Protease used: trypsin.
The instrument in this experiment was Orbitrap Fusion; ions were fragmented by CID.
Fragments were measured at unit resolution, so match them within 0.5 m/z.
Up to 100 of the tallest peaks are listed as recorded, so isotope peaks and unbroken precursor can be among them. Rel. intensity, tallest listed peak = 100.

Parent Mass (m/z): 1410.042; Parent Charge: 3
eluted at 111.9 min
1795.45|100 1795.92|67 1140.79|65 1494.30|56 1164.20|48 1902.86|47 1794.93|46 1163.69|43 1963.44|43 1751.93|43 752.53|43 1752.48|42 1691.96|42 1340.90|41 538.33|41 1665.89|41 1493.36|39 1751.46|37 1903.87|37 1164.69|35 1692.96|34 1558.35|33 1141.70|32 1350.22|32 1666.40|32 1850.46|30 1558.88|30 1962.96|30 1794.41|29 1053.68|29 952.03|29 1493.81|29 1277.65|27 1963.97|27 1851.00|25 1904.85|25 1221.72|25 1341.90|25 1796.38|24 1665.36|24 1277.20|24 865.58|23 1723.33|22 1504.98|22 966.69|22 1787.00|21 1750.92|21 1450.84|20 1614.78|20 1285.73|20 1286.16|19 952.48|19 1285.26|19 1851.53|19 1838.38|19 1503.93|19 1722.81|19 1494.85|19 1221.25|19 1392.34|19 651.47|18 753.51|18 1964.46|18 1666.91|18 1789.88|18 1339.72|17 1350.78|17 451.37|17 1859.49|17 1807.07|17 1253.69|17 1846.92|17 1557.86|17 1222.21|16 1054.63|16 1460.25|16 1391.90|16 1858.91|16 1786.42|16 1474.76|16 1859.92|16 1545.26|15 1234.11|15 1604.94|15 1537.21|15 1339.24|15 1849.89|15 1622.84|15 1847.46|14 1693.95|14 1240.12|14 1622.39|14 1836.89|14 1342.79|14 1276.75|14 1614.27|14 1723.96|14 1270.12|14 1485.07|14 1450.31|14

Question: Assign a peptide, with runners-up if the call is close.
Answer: VDNALQSGNSQESVTEQDSK(+304.21)DSTYSLSSTLTLSK(+304.21) - confident, 99%

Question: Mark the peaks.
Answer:
y1 451.37
y2 538.33
y3 651.47
y4 752.53
y4 iso1 753.51
y5 865.58
b18++ 952.03
y6 966.69
y7 1053.68
y7 iso1 1054.63
y8 1140.79
y8 iso1 1141.70
y16++ 1163.69
y17++ 1221.25
y9 1253.69
y18++ 1285.26
y10 1340.90
y10 iso1 1341.90
y22++ 1493.36
y11 1503.93
y23++ 1557.86
y12 1604.94
b28-H2O++ 1622.84
y25++ 1665.36
y13 1691.96
y13 iso1 1692.96
y27++ 1750.92
y28++ 1794.41
y14 1807.07
b32-H2O++ 1836.89
b18 1902.86
b18 iso1 1903.87

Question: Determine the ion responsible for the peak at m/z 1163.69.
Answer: m/z 1163.69 is due to y16++, that is, the last 16 residues (SKDSTYSLSSTLTLSK), charge 2+.